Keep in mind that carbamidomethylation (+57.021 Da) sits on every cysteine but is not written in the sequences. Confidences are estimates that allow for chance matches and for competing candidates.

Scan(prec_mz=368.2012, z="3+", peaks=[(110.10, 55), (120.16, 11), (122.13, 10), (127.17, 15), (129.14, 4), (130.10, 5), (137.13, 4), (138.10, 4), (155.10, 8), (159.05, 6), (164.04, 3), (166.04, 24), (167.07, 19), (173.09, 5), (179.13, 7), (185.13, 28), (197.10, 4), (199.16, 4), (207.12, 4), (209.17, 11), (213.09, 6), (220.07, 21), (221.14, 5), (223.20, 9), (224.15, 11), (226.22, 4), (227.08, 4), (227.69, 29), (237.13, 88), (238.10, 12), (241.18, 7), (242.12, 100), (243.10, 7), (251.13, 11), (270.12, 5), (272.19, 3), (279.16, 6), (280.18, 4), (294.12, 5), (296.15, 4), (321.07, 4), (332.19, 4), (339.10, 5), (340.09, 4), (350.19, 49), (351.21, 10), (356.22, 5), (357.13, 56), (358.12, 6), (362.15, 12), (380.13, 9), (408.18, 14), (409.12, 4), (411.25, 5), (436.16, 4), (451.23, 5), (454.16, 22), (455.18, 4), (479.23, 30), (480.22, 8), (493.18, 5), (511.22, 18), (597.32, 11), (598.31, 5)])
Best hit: VHIEIGPDGR(+10.01)
Assignment confidence: 99%
Not ruled out: -
Mass error: +1.0 ppm | Residues whose order the peaks leave open: V1-H2
Assigned peaks: 110.10 (imm. H); 185.13 (y(1)); 209.17 (a(2)); 224.15 (y(2)-H2O); 227.69 (y(4)++); 237.13 (b(2)); 242.12 (y(2)); 332.19 (b(3)-H2O); 339.10 (y(3)-H2O); 350.19 (b(3)); 351.21 (b(3) isotope); 357.13 (y(3)); 358.12 (y(3) isotope); 362.15 (parent-H2O+++); 436.16 (y(4)-H2O); 454.16 (y(4)); 455.18 (y(4) isotope); 479.23 (b(4)); 480.22 (b(4) isotope); 511.22 (y(5))

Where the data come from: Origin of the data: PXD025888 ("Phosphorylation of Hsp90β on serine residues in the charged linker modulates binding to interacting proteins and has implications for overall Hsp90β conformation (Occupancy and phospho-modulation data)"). Species of origin: Homo sapiens. MS/MS acquired on Orbitrap Fusion. MS2 resolution: low (0.5 m/z tolerance).